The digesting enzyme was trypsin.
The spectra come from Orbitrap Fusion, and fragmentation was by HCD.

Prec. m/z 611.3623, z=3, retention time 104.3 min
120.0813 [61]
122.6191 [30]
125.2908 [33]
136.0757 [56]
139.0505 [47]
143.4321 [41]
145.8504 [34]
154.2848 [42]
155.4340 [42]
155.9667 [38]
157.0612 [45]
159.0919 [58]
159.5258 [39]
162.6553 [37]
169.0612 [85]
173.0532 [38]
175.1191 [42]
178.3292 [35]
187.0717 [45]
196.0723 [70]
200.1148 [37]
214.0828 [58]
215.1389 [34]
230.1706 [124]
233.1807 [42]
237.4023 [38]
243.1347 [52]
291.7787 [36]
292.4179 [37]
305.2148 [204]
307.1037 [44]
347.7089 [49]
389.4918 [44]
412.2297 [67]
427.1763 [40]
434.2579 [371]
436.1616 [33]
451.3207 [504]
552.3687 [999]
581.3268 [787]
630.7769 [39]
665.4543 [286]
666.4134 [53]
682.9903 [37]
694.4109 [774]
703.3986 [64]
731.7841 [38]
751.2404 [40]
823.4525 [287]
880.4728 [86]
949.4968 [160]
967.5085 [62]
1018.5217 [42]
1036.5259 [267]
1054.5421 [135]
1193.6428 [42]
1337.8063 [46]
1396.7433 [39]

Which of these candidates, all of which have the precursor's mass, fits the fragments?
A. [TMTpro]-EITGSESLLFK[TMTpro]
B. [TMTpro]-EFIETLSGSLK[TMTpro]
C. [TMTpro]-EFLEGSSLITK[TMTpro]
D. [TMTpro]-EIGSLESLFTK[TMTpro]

C.

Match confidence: 99%
Fragment matches: F immonium 120.0813; int EG-H2O 169.0612; int EG 187.0717; int IT 215.1389; int LE 243.1347; tag ion 305.2148; b1 434.2579; y1 451.3207; y2 552.3687; b2 581.3268; y3 665.4543; a3 666.4134; b3 694.4109; b4 823.4525; b5 880.4728; b6-H2O 949.4968; b6 967.5085; b7-H2O 1036.5259; b7 1054.5421